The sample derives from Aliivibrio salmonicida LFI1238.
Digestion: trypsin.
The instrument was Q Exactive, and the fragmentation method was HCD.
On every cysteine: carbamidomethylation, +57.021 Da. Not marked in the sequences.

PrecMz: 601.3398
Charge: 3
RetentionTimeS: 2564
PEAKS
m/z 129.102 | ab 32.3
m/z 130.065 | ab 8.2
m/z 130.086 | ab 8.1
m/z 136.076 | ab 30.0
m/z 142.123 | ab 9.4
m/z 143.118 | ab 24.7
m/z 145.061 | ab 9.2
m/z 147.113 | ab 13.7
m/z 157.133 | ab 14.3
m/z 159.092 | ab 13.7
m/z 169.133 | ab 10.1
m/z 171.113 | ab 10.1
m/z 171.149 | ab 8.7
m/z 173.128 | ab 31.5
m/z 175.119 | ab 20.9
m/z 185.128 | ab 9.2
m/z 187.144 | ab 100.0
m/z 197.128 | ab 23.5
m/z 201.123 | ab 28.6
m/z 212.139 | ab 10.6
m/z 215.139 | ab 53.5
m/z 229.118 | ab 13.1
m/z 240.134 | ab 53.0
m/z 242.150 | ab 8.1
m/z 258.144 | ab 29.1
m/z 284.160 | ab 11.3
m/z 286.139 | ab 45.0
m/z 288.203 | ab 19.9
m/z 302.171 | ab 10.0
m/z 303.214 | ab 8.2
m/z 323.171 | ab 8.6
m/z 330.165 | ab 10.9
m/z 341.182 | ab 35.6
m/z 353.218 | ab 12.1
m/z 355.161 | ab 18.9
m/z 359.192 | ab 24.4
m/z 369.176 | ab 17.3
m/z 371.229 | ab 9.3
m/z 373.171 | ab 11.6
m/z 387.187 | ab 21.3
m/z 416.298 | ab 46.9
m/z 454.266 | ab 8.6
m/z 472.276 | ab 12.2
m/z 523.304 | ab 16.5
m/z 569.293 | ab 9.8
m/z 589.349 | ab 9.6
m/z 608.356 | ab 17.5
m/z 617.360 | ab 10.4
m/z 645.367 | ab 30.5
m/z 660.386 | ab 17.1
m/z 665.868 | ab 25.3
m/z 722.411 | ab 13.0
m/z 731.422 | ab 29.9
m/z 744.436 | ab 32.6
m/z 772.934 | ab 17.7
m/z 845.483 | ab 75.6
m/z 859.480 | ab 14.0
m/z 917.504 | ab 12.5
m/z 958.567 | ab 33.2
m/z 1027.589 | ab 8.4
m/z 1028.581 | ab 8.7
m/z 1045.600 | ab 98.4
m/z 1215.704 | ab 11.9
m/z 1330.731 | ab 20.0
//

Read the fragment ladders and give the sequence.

The 3+ precursor ion, m/z 601.3398, has neutral mass 1800.998 Da.

Here is the y series, read from the C-terminus and starting from water plus a proton (19.018):
y1 147.113: +128.095 = K
y2 303.214: +156.101 = R
y3 416.298: +113.084 = L/I
y5 645.367: +229.069 = a gap (could be D + N, in either order)
y6 744.436: +99.069 = V
y7 845.483: +101.047 = T
y8 958.567: +113.084 = L/I
y9 1045.600: +87.033 = S
y11 1215.704: +170.104 = a gap (could be A + V, or G + L/I, in either order)
y12 1330.731: +115.027 = D
Gap from the last y ion to MH+: 471.27 = a gap, not read here

b-ion series, N-terminus onward, starting at 1.007 (a proton):
b2 145.061: +144.054 = a gap (could be G + S, in either order)
b3 258.144: +113.083 = L/I
b4 359.192: +101.048 = T
b5 472.276: +113.084 = L/I

What the steps support is [144.054]LTLD[170.104]SLTV[229.069]LRK; they leave the rest open. Any L could be I.

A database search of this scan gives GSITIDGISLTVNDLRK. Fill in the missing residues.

GS weighs 144.053, for the gap of 144.054.
GI weighs 170.106, for the gap of 170.104.
ND weighs 229.070, for the gap of 229.069.
Its calculated mass is 1800.995 Da, and the precursor gives 1800.998.

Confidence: 0.99
Labelled peaks: [(129.102, "y1-H2O"), (130.086, "y1-NH3"), (143.118, "internal-GI-CO"), (145.061, "b2"), (147.113, "y1"), (171.113, "internal-GI"), (173.128, "internal-SI-CO"), (187.144, "internal-IT-CO"), (197.128, "internal-IT-H2O"), (201.123, "internal-SI"), (215.139, "internal-IT"), (229.118, "internal-ID"), (240.134, "b3-H2O"), (258.144, "b3"), (284.160, "internal-SIT-H2O"), (286.139, "internal-IDG"), (302.171, "internal-SIT"), (303.214, "y2"), (330.165, "internal-TID"), (341.182, "b4-H2O"), (359.192, "b4"), (371.229, "internal-GISL"), (373.171, "internal-DGIS"), (387.187, "internal-TIDG"), (416.298, "y3"), (454.266, "b5-H2O"), (472.276, "b5"), (523.304, "y9^2+"), (569.293, "b6-H2O"), (608.356, "y11^2+"), (645.367, "y5"), (665.868, "y12^2+"), (722.411, "y13^2+"), (744.436, "y6"), (772.934, "y14^2+"), (845.483, "y7"), (958.567, "y8"), (1027.589, "y9-H2O"), (1028.581, "y9-NH3"), (1045.600, "y9"), (1215.704, "y11"), (1330.731, "y12")]